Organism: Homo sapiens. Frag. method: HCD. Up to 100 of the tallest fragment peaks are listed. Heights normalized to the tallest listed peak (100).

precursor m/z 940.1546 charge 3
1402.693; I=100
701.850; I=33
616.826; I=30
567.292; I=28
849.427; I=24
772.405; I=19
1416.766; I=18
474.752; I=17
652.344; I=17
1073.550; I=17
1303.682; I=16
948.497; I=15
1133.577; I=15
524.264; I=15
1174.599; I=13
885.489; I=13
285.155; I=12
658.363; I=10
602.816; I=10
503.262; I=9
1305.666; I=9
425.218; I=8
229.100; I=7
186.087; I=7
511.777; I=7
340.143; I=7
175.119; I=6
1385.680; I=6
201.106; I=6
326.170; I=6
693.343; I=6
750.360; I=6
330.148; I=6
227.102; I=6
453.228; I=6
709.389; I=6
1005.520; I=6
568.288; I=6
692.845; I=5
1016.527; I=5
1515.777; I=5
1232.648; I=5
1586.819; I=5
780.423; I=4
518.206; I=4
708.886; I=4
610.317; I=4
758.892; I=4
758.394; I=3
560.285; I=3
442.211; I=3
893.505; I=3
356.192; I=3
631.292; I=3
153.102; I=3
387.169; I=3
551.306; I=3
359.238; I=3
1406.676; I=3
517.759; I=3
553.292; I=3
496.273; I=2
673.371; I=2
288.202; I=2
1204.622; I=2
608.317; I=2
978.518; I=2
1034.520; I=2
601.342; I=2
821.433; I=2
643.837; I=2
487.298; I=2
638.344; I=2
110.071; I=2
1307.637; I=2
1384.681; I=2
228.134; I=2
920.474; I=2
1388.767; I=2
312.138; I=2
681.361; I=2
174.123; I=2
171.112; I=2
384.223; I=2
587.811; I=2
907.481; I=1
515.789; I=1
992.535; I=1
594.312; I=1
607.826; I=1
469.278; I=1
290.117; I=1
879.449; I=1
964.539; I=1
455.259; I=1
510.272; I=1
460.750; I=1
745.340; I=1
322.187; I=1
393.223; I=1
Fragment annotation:
175.119: y1 +R
288.202: y2 +I
359.238: y3 +A
487.298: y4 +Q
601.342: y5 +N
658.363: y6 +G
772.405: y7 +N
885.489: y8 +I
1016.527: y9 +M
1073.550: y10 +G
1174.599: y11 +T
1402.693: y13 +PM
701.850: y13++
1515.777: y14 +I
758.394: y14++
1586.819: y15 +A
907.481: y17++ +QV
340.143: b3 +MAH
453.228: b4 +I
524.264: b5 +A
750.360: b7 +PE
849.427: b8 +V
425.218: b8++
948.497: b9 +V
474.752: b9++
1005.520: b10 +G
503.262: b10++
1133.577: b11 +Q
567.292: b11++
1232.648: b12 +V
616.826: b12++
1303.682: b13 +A
652.344: b13++
1416.766: b14 +I
708.886: b14++
1384.681: y13-H2O
692.845: y13-H2O++
693.343: y13-NH3++
607.826: b12-H2O++
608.317: b12-NH3++
643.837: b13-NH3++
496.273: a5
821.433: a8
1388.767: a14
171.112: int. VA
186.087: int. GQ
201.106: int. PM-CO
227.102: int. PE
228.134: int. QV
229.100: int. PM
285.155: int. VGQ
290.117: int. MTG
312.138: int. PMT-H2O
322.187: int. AHI
326.170: int. PEV
330.148: int. PMT
356.192: int. GQVA
384.223: int. VVGQ
387.169: int. PMTG
393.223: int. AHIA
518.206: int. PMTGM
610.317: int. PEVVGQ
631.292: int. PMTGMI
110.071: imm(H)
709.389: b14++ M+1
758.892: y14++ M+1
Possible peptides:
1. MAHIAPEVVGQVAIPMTGMINGNQAIR (99%)
Intensity explained: 86%
Species: Homo sapiens
Measured neutral mass: 2817.442 Da